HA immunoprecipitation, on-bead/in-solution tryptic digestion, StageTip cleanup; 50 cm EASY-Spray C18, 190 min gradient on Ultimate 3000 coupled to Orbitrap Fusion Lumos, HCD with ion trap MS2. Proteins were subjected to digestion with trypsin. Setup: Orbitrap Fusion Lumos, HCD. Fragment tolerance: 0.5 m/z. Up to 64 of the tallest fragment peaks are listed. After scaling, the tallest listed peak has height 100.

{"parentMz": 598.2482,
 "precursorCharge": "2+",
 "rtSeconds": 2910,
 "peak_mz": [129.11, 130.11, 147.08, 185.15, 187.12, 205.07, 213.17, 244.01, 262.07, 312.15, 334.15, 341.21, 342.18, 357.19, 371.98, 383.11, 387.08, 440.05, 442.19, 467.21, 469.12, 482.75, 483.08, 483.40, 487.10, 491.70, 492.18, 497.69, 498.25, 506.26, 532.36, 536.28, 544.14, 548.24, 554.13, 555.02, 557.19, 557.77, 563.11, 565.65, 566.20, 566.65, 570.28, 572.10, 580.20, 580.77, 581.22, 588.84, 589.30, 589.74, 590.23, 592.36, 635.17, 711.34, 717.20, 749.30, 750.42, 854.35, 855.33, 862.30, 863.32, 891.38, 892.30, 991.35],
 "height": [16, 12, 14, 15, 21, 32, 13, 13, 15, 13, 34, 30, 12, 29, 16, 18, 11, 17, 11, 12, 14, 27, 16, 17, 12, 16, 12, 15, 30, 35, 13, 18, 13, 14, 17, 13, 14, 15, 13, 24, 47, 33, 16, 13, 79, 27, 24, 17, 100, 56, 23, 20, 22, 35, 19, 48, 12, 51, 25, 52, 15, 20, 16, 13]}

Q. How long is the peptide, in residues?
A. Length: 10 residues.

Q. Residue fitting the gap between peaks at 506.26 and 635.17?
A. Between the peaks lies a gap of 128.91, matching glutamate (E), for which the residue mass is 129.04.

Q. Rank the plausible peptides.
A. M[+15.9949]GELNEDESR (99%)

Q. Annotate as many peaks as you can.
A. 187.12 b2-H2O | 205.07 b2 | 262.07 y2 | 334.15 b3 | 506.26 y4 | 544.14 b5-NH3 | 589.30 precursor-H2O^2+ | 635.17 y5 | 749.30 y6 | 750.42 y6 iso1 | 862.30 y7 | 863.32 y7 iso1 | 991.35 y8

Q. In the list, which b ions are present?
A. b2 and b3.